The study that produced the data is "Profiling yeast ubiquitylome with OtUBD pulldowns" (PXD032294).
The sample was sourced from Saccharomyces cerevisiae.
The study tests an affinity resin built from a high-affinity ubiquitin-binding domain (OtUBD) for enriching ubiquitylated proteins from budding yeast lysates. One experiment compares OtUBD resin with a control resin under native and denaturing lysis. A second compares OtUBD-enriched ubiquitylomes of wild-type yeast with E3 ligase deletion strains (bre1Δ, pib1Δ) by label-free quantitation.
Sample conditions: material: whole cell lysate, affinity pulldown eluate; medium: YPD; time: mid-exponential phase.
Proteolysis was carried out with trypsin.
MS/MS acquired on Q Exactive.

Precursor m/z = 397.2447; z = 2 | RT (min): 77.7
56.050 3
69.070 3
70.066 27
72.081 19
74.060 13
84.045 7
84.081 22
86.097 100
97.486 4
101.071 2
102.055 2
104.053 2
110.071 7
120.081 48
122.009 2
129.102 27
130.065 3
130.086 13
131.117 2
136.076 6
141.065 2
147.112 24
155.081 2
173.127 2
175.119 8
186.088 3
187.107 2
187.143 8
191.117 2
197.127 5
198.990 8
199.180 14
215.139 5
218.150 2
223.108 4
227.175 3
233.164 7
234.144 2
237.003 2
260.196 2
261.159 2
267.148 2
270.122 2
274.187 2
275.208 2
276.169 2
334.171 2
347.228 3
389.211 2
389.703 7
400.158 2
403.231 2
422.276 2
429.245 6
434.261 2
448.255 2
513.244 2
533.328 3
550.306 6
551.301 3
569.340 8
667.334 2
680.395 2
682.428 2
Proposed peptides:
1) IFVSLSK 0.99
Formula: C38H64N8O10; Calculated mass: 792.4745 Da; Mass error: +0.4 ppm; Explained intensity: 58%; Source protein: Uncharacterized deoxyribonuclease YMR262W (YMR262W, P38430); Location: 229-235; Order not fixed by the main ion series: none
Labelled peaks: 72.081 is imm(V), 84.081 is imm(K-NH3), 86.097 is imm(L/I), 120.081 is imm(F), 129.102 is y1-H2O, 130.086 is y1-NH3, 147.112 is y1, 187.107 is int VS, 233.164 is a2, 234.144 is y2, 261.159 is b2, 347.228 is y3, 429.245 is b4-H2O, 434.261 is y4, 533.328 is y5, 680.395 is y6